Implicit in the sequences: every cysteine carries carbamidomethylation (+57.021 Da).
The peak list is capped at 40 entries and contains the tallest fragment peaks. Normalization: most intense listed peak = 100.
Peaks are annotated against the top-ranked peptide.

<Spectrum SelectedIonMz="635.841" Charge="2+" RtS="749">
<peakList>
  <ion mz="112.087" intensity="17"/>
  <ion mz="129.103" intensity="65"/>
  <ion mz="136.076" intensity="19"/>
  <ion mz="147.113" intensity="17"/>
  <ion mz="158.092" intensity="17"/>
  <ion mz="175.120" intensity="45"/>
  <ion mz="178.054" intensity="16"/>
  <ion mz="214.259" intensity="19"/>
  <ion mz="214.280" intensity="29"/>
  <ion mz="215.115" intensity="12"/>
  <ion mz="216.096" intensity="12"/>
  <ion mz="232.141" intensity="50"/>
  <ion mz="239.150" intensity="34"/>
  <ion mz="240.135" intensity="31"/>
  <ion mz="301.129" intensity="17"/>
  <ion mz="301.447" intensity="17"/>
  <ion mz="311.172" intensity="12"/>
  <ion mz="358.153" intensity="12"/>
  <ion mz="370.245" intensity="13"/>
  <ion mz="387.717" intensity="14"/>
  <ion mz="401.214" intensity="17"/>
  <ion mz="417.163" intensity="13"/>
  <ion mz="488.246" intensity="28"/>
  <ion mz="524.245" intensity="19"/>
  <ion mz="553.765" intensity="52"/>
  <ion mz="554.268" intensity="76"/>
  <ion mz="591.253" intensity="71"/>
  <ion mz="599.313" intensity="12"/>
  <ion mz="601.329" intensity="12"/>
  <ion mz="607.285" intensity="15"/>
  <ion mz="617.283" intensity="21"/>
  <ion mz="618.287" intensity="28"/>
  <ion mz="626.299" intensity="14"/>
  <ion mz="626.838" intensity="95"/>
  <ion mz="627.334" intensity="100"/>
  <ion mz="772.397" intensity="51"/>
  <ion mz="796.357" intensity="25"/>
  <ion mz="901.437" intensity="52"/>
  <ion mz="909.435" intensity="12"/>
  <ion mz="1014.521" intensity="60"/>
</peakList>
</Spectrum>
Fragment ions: y1+ (175.120), y3+ (401.214), y4+ (488.246), y5+ (601.329), y7+ (772.397), y8+ (901.437), y9+ (1014.521), b3+ (370.245), y1-NH3+ (158.092), b2-H2O+ (239.150), b2-NH3+ (240.135), prec-H2O++ (626.838), prec-NH3++ (627.334), imm R-NH3 (112.087)
Peptide: QKLEGNLSPER
P(correct): 0.99
Mods: none | Calculated monoisotopic mass: 1269.6677 Da | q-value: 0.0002 | Residues the ladder does not order: Q1-K2, G5-N6, P9-E10

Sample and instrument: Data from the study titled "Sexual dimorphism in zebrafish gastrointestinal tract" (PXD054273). The specimen is from Danio rerio. Sample details: material: gastrointestinal tract. Digestion: trypsin. Instrument: Q Exactive HF; fragmentation: HCD.